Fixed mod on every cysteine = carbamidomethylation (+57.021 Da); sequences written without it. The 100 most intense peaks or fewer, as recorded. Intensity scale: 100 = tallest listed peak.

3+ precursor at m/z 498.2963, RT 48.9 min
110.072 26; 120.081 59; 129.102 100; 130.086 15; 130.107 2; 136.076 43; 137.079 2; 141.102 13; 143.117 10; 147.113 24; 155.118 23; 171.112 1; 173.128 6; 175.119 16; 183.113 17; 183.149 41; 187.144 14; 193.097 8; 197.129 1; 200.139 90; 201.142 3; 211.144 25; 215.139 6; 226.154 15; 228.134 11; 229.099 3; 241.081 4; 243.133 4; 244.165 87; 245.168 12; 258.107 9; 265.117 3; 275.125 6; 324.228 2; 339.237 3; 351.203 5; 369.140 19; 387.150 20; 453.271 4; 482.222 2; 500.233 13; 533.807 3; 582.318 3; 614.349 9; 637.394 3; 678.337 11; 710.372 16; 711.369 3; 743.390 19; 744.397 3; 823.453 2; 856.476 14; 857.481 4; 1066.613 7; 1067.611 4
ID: NIAKPIIEEQIPK - 99%
Molecular formula: C68H117N17O20 | Error: +0.7 ppm | Share of listed intensity explained: 58% | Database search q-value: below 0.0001 | Measured neutral mass: 1491.867 Da
Marked peaks:
129.102,y1-H2O+
130.086,y1-NH3+
130.107,y1-H2O+ iso1
147.113,y1+
200.139,a2+
201.142,a2+ iso1
226.154,y2-H2O+
228.134,b2+
244.165,y2+
245.168,y2+ iso1
324.228,PII internal
339.237,y3-H2O+
369.140,EEQ-H2O internal
387.150,EEQ internal
453.271,PIIE internal
500.233,IEEQ internal
533.807,y9++
614.349,y5+
710.372,PIIEEQ internal
711.369,PIIEEQ internal iso1
743.390,y6+
744.397,y6+ iso1
856.476,y7+
857.481,y7+ iso1
1066.613,y9+
1067.611,y9+ iso1

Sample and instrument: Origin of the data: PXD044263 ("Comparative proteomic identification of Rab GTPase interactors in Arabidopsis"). Source species: Arabidopsis thaliana. Conditions of this sample: strain: Col-0; material: roots; treatment: naphthyl acetic acid; dose: 5 µM; time: 3 days after treatment (17 days growth); medium: 0.3x Murashige and Skoog, 1% sucrose, liquid; extract: anti-GFP co-immunoprecipitation of crosslinked microsomes. The digesting enzyme was trypsin. The experiment used Q Exactive as its mass spectrometer.